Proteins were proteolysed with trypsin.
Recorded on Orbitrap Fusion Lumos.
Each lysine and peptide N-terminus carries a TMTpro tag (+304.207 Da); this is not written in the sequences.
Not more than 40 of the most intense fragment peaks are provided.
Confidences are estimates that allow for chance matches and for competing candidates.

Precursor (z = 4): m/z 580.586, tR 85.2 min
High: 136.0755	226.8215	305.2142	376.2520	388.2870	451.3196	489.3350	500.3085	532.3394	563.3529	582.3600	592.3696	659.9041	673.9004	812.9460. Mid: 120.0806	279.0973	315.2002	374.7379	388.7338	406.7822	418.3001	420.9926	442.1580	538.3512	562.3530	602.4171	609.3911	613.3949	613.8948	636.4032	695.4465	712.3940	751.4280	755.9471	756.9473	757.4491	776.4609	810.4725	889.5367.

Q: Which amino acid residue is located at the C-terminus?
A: Lysine (K).

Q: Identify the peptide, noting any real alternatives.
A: AIFDKYYDLMK (prob. 0.99)

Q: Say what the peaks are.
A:
592.3696 → b5++
451.3196 → y1
582.3600 → y2
136.0755 → imm(Y)
673.9004 → b6++
812.9460 → b8++
489.3350 → b2
305.2142 → intact tag
376.2520 → b1
120.0806 → imm(F)
810.4725 → y4
751.4280 → b4
695.4465 → y3
636.4032 → b3
442.1580 → internal YYD
279.0973 → internal YD

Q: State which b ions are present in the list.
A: b1, b2, b3, b4, b5, b6 and b8.

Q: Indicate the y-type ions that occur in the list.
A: y1, y2, y3 and y4.

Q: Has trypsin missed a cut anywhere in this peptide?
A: The peptide has 1, after K5.